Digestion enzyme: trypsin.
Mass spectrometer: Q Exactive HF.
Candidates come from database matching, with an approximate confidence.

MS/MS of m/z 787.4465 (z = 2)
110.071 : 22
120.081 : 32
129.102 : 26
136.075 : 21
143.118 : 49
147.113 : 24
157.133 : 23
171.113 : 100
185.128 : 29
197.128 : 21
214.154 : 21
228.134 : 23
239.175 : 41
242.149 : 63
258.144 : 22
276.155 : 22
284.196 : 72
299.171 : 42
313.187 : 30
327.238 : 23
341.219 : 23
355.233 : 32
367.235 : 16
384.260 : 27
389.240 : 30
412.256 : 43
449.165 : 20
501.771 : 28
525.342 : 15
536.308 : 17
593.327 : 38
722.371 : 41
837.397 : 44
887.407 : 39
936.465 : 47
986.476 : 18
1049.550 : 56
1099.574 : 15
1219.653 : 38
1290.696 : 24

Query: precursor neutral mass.
1572.878 Da [(m/z − 1.00728) × 2].

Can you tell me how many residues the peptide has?
Residues: 15.

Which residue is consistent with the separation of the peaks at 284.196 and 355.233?
The gap comes to 71.037. The residue that fits is alanine (A), residue mass 71.037.

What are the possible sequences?
VAIAGILVDEGFIEK 99%

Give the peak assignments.
m/z 120.081: imm(F)
m/z 129.102: y1-H2O
m/z 143.118: a2
m/z 147.113: y1
m/z 157.133: internal AI-CO
m/z 171.113: b2
m/z 185.128: internal AI
m/z 242.149: internal IAG
m/z 258.144: y2-H2O
m/z 276.155: y2
m/z 284.196: b3
m/z 313.187: internal AIAG
m/z 327.238: a4
m/z 355.233: b4
m/z 384.260: a5
m/z 389.240: y3
m/z 412.256: b5
m/z 449.165: internal DEGF
m/z 525.342: b6
m/z 536.308: y4
m/z 593.327: y5
m/z 722.371: y6
m/z 837.397: y7
m/z 936.465: y8
m/z 1049.550: y9
m/z 1219.653: y11
m/z 1290.696: y12

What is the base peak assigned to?
That peak, m/z 171.113, is b2: the first 2 residues (VA), charge 1+.

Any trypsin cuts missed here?
No, none.

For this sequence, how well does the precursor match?
The calculated m/z equals 787.4454; accordingly, the error equals +1.4 ppm.